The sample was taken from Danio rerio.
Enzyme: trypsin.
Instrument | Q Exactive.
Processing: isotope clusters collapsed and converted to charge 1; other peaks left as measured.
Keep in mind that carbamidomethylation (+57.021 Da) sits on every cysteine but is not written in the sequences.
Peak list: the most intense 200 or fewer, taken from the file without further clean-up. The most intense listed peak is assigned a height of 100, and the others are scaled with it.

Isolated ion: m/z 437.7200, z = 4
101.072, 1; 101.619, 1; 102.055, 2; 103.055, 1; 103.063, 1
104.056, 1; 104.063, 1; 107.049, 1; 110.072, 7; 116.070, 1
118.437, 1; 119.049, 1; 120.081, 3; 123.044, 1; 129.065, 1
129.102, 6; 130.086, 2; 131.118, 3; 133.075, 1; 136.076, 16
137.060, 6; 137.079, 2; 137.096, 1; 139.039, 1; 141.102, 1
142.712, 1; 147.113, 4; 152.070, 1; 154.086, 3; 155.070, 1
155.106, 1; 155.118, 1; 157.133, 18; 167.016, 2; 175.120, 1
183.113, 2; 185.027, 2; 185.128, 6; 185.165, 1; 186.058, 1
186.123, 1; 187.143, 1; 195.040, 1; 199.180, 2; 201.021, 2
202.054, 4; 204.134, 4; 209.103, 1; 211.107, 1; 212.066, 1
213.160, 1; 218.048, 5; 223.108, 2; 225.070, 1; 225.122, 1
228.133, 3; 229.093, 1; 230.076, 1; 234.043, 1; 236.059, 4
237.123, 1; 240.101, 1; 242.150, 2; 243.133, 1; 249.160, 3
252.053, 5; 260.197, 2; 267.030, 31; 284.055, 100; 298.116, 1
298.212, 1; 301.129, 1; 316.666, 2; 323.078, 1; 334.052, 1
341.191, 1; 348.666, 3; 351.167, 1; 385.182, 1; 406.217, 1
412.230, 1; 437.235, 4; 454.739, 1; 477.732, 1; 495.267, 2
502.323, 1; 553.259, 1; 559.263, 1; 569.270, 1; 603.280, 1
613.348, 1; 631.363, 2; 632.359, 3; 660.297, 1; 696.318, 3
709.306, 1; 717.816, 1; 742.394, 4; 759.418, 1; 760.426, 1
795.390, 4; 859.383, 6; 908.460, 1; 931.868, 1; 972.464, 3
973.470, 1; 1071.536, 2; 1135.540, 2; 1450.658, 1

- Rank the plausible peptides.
  ALLNNSYLYHM[Oxidation]AHGK, probability 99%

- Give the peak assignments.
  m/z 110.072: imm H
m/z 129.102: y1-H2O
m/z 130.086: y1-NH3
m/z 136.076: imm Y
m/z 137.079: imm Y isotope
m/z 147.113: y1
m/z 157.133: a2
m/z 185.128: b2
m/z 186.123: y2-H2O
m/z 204.134: y2
m/z 298.212: b3
m/z 316.666: y6-CH4SO^2+
m/z 341.191: y3
m/z 348.666: y6^2+
m/z 412.230: y4
m/z 495.267: y5-CH4SO
m/z 559.263: y5
m/z 603.280: y10-NH3^2+
m/z 660.297: b11-NH3^2+
m/z 696.318: y6
m/z 795.390: y7-CH4SO
m/z 859.383: y7
m/z 972.464: y8
m/z 973.470: y8 isotope
m/z 1071.536: y9-CH4SO
m/z 1135.540: y9
m/z 1450.658: y12